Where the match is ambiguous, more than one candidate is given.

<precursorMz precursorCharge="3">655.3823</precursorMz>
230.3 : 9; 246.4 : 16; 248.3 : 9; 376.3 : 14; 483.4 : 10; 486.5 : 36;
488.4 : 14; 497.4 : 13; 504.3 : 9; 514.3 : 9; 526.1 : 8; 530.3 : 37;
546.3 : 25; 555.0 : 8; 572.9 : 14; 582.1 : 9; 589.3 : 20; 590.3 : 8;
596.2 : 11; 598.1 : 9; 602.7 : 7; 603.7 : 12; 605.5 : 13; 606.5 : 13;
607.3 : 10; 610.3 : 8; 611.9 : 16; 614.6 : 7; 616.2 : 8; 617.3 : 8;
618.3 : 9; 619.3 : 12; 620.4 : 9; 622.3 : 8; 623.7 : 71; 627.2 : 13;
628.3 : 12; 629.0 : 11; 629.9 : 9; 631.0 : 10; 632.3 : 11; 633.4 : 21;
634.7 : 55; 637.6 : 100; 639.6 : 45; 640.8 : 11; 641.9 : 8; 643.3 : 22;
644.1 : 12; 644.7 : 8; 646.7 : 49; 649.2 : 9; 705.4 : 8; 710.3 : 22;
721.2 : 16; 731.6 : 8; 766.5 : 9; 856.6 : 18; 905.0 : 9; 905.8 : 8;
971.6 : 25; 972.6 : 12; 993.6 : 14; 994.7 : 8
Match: [TMT6plex]-GVQLQTHPNVDK[Acetyl]K[TMT6plex]
How sure: 0.99
Modifications: a TMT 6/10/11-plex tag on the N-terminus, acetylation on K12 and a TMT 6/10/11-plex tag on K13; Theoretical neutral mass: 1963.1257 Da; Error: -0.3 ppm; Matched intensity: 24%; Backbone bonds with an ion: 7 of 12; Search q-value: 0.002; Source protein: Coatomer subunit delta (ARCN1, P48444); Protein positions: 324-336; Organism: Homo sapiens; Observed mass: 1963.125 Da; Stretches of unproven order: G1-Q3, L4-Q5, P8-N9, V10-D11
What each peak is: 376.3 (y1 +K[TMT6plex]), 546.3 (y2 +K[Acetyl]), 971.6 (y6), 486.5 (y6(2+)), 555.0 (y7(2+) +H), 605.5 (y8(2+) +T), 514.3 (b3 +[TMT6plex]-GVQ), 993.6 (b7), 497.4 (b7(2+)), 602.7 (b9(2+) +PN), 530.3 (b12(3+) +VDK[Acetyl]), 488.4 (b7-H2O(2+)), 643.3 (b10-H2O(2+) or y3-H2O), 972.6 (y6+i), 994.7 (b7+i)

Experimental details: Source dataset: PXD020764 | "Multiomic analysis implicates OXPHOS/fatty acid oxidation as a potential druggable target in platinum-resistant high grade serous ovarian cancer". Taxon: Homo sapiens. Conditions of this sample: material: cells; health: high grade serous ovarian cancer; extract: acetyl-lysine peptide enrichment (acetylome); multiplexed conditions: cell line pairs (platinum-sensitive and resistant), carboplatin 8 h, 24 h or vehicle, plus bridge channel. Digestion enzyme: trypsin. Setup: Orbitrap Fusion, CID. Expect fragment mass errors of up to 0.5 m/z.